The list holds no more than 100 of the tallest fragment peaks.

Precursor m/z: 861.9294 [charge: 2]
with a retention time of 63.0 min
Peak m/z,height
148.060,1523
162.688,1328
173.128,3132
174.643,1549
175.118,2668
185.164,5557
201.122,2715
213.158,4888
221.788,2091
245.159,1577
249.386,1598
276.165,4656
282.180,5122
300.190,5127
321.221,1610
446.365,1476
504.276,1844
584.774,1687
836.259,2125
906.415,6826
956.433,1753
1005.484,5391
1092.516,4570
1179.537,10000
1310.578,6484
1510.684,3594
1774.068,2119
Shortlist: {"LVSLMSSVSGEEVETR": "99%"}
Monoisotopic mass: 1721.8506 Da; Precursor error: -3.7 ppm; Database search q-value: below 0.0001; Protein match: Uncharacterized protein (NITMOv2_1184, A0A0K2G9I3); Position in protein: 210-225; Precursor neutral mass: 1721.844 Da
Annotated peaks: 173.128 [SL-28 internal], 175.118 [y1], 185.164 [a2], 201.122 [SL internal], 213.158 [b2], 276.165 [y2], 282.180 [b3-18], 300.190 [b3], 504.276 [y4], 906.415 [y8], 1005.484 [y9], 1092.516 [y10], 1179.537 [y11], 1310.578 [y12], 1510.684 [y14]

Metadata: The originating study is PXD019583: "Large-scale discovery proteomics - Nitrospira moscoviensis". The sample analysed here came from Nitrospira moscoviensis. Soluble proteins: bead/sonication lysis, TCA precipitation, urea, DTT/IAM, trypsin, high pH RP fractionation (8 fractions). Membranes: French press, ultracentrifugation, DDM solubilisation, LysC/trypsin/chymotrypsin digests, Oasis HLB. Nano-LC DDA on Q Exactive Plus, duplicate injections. Recorded for this sample: run type: fraction series; strain: M-1; genome: NZ_CP011801.1; material: cells; medium: NOB mineral salts medium with nitrite; setting: membrane bioreactor, steady state; extract: soluble protein fraction, high pH reversed-phase fractionated; fraction: high pH fraction 8. Proteins were subjected to digestion with trypsin.